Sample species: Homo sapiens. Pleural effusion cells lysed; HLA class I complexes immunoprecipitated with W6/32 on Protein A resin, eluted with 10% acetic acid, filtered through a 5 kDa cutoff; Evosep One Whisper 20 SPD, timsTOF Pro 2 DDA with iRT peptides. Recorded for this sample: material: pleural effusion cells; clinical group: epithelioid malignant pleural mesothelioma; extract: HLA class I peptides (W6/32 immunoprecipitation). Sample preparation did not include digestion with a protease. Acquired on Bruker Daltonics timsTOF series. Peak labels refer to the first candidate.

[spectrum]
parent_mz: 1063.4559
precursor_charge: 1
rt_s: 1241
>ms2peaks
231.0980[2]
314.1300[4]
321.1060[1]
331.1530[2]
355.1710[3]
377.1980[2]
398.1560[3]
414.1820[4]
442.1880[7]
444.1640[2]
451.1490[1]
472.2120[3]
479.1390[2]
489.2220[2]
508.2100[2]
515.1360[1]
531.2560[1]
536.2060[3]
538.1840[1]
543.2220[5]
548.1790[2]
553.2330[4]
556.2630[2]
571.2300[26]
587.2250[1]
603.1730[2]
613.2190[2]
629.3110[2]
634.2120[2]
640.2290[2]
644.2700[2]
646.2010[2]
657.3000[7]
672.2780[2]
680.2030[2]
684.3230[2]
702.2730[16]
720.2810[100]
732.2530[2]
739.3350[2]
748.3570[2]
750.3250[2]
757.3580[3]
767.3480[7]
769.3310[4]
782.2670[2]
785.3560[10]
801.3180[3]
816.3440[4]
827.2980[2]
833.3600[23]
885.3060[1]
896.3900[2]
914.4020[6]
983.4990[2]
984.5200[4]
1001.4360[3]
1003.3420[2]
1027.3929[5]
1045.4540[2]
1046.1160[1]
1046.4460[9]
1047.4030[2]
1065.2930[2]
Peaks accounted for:
* 231.0980 = b2
* 314.1300 = internal PDT
* 442.1880 = internal PDTQ
* 508.2100 = y4
* 556.2630 = b5
* 571.2300 = internal PDTQE
* 629.3110 = a6
* 657.3000 = b6
* 702.2730 = y6-H2O
* 720.2810 = y6
* 757.3580 = a7
* 767.3480 = b7-H2O
* 785.3560 = b7
* 816.3440 = y7-NH3
* 833.3600 = y7
* 896.3900 = b8-H2O
* 914.4020 = b8
* 1045.4540 = prec-H2O
* 1046.4460 = prec-NH3
Call: TEIPDTQEM 99%
Chemical formula: C43H70N10O19S
Explained intensity: 69%
Bonds covered: 6 of 8
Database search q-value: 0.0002
Protein match: Cap-specific mRNA (nucleoside-2'-O-)-methyltransferase 1 (CMTR1, Q8N1G2)
Organism: Homo sapiens